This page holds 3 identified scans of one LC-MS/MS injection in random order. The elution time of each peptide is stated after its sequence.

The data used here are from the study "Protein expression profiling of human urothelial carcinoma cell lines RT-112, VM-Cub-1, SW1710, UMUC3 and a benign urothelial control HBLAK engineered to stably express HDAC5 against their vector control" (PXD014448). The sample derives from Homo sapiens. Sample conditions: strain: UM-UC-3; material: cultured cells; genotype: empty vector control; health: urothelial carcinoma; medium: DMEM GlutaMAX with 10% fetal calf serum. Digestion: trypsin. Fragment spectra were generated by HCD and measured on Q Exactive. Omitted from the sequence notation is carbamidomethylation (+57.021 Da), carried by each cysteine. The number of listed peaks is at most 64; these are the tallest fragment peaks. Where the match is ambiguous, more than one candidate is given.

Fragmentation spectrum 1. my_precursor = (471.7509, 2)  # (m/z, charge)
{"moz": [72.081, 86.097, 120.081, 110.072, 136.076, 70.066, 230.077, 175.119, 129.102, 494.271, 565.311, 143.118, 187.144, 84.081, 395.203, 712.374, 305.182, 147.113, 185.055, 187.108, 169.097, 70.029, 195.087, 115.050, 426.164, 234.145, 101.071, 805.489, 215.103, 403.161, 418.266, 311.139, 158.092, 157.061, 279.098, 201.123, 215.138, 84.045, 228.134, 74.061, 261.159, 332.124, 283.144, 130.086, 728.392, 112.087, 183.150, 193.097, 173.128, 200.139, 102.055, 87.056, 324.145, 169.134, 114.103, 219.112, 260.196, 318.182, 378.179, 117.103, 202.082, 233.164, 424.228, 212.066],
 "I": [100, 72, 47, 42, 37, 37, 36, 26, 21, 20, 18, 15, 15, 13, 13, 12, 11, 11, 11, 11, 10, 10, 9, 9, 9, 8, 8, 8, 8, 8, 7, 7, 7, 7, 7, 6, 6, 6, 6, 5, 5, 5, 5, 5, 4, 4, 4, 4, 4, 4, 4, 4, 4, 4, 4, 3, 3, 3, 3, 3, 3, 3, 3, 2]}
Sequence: VDYFIASK (prob. 0.98)
Assignments:
m/z 72.081: immonium V
m/z 84.081: immonium K-NH3
m/z 86.097: immonium L/I
m/z 120.081: immonium F
m/z 129.102: y1-H2O
m/z 130.086: y1-NH3
m/z 136.076: immonium Y
m/z 147.113: y1
m/z 187.108: a2
m/z 201.123: y4-NH3++
m/z 215.103: b2
m/z 233.164: internal-FI-CO
m/z 234.145: y2
m/z 261.159: internal-FI
m/z 279.098: internal-DY
m/z 283.144: internal-YF-CO
m/z 305.182: y3
m/z 311.139: internal-YF
m/z 418.266: y4
m/z 426.164: internal-DYF
m/z 728.392: y6
Eluted at 31.5 min

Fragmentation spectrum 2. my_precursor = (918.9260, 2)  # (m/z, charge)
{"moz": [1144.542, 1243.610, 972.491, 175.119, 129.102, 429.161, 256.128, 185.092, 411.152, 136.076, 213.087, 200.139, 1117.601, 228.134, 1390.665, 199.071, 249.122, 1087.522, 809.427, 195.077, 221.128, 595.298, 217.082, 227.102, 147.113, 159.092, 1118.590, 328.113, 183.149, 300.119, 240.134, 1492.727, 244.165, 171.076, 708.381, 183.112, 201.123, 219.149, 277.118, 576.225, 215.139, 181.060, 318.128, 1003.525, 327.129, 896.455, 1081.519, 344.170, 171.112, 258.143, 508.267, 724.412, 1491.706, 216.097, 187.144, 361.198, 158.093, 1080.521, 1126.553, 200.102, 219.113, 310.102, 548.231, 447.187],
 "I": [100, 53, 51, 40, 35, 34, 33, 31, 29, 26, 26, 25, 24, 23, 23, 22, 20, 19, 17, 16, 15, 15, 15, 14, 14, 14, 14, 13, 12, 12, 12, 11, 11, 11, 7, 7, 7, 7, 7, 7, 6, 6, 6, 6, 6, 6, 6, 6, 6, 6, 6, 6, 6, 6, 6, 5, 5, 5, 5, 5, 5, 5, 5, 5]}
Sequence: ESETFVGDYTLSFWR (prob. 0.99)
Assignments:
m/z 136.076: immonium Y
m/z 158.093: y1-NH3
m/z 159.092: immonium W
m/z 175.119: y1
m/z 183.112: internal-LS-H2O
m/z 187.144: internal-TL-CO
m/z 199.071: b2-H2O
m/z 201.123: internal-LS
m/z 215.139: internal-TL
m/z 217.082: b2
m/z 221.128: internal-TF-CO
m/z 249.122: internal-TF
m/z 318.128: a3
m/z 328.113: b3-H2O
m/z 344.170: y2-NH3
m/z 361.198: y2
m/z 429.161: b4-H2O
m/z 508.267: y3
m/z 576.225: b5-H2O
m/z 595.298: y4
m/z 708.381: y5
m/z 809.427: y6
m/z 972.491: y7
m/z 1087.522: y8
m/z 1144.542: y9
m/z 1243.610: y10
m/z 1390.665: y11
Eluted at 105.6 min

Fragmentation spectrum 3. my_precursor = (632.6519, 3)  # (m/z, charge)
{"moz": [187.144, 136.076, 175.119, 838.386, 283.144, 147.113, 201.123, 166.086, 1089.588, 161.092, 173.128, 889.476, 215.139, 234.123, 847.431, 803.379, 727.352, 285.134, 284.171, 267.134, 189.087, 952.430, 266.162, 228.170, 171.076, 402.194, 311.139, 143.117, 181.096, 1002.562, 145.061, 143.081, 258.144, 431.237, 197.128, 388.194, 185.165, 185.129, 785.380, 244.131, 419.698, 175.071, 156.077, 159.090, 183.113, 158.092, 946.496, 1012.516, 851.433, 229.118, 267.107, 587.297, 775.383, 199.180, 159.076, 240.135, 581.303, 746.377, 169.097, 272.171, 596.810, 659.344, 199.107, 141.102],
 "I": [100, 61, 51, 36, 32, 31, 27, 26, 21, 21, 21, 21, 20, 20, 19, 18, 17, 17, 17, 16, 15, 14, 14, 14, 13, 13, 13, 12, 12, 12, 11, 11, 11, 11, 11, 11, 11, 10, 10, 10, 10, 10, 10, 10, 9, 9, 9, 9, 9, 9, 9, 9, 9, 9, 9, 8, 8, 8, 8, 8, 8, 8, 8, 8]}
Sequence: TLNAHEHFVTSLDFHK (prob. 0.99)
Assignments:
m/z 147.113: y1
m/z 187.144: a2
m/z 197.128: b2-H2O
m/z 215.139: b2
m/z 266.162: y2-H2O
m/z 284.171: y2
m/z 402.194: b7++
m/z 431.237: y3
m/z 659.344: y5
m/z 746.377: y6
m/z 775.383: y13-H2O++
m/z 803.379: b7
m/z 847.431: y7
m/z 946.496: y8
Eluted at 26.0 min